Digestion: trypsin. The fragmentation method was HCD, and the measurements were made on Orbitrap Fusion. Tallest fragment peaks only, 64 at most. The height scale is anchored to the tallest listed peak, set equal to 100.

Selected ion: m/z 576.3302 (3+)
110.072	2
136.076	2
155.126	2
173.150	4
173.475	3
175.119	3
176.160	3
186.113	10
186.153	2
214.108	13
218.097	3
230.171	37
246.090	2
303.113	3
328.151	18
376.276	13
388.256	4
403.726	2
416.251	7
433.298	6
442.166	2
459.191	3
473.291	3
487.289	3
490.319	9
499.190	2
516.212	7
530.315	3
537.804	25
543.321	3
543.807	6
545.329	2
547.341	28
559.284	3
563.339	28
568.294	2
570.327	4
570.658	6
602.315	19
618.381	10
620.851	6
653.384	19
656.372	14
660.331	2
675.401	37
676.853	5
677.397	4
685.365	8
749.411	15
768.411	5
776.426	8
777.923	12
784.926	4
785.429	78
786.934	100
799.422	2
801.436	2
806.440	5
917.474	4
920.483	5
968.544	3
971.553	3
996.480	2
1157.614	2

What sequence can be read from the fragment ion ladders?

With a charge of 3+, the precursor at m/z 576.3302 amounts to 1725.969 Da as a neutral molecule.

y ladder, read from the C-terminal end, beginning with water plus a proton (19.018):
y1 376.276: +357.258 = K(+229.16)
y2 490.319: +114.043 = N
y3 653.384: +163.065 = Y
y4 768.411: +115.027 = D
From the last y ion to the whole peptide (MH+): 958.57 = a gap, left open

b ladder, starting at 1.007 for a proton, read from the N-terminus:
b1 416.251: +415.244 = W with the terminal +229.16
b2 487.289: +71.038 = A
b3 602.315: +115.026 = D

Across the two ladders, b 602.315 to the complement of y 768.411: 357.26 = K(+229.16)

Peptide matched to the spectrum: [+229.1629]-WADK[+229.1629]DYNK[+229.1629], computed mass 1725.966 Da.

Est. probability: 0.99
Labelled peaks: 136.076 [Y immonium], 230.171 [whole tag], 376.276 [y1], 388.256 [a1], 416.251 [b1], 473.291 [y2-NH3], 487.289 [b2], 490.319 [y2], 537.804 [b5^2], 563.339 [y5^2], 570.327 [precursor-H2O^3], 570.658 [precursor-NH3^3], 602.315 [b3], 620.851 [y6^2], 653.384 [y3], 656.372 [y7^2], 768.411 [y4]